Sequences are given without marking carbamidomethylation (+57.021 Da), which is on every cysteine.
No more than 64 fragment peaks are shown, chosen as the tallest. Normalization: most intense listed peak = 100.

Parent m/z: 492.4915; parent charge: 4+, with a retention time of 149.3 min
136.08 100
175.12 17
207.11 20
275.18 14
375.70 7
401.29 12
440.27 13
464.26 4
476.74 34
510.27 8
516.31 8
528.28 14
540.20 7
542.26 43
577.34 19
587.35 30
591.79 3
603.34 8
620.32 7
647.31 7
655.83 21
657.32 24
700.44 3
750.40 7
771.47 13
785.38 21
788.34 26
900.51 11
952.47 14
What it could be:
1) ERELEQVMSDFYHKR - 0.99
Modified residues: none | Theoretical neutral mass: 1965.9367 Da | Share of listed intensity explained: 62% | Cleavages seen: 9 of 14 | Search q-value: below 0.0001 | Species: Pseudomonas putida | Residues the ladder does not order: E1-L4, S9-D10, H13-K14
Ions assigned: Imm-Y 136.08; y(8)++ 542.26; y(7)++ 476.74; b(5) 657.32; b(6) 785.38; y(1) 175.12; y(7) 952.47; b(4) 528.28; y(3) 440.27; b(4)-H2O 510.27; y(4) 603.34; y(5)++ 375.70; y(5) 750.40; y(10)-NH3++ 647.31; y(9)++ 591.79
Probably co-isolated: YADSHEAIADLLR/3 at m/z 491.92, with y(3) 401.29; y(4) 516.31; y(5) 587.35; y(6) 700.44; y(7) 771.47; y(8) 900.51

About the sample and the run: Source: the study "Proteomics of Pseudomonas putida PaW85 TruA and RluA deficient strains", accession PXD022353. Organism: Pseudomonas putida KT2440. Recorded for this sample: strain: PaW85 (KT2440 isogenic); material: whole cells; genotype: truA deletion; medium: M9 glucose + casamino acids; time: mid-log phase. Digestion protease: trypsin. Spectra were acquired on LTQ Orbitrap XL.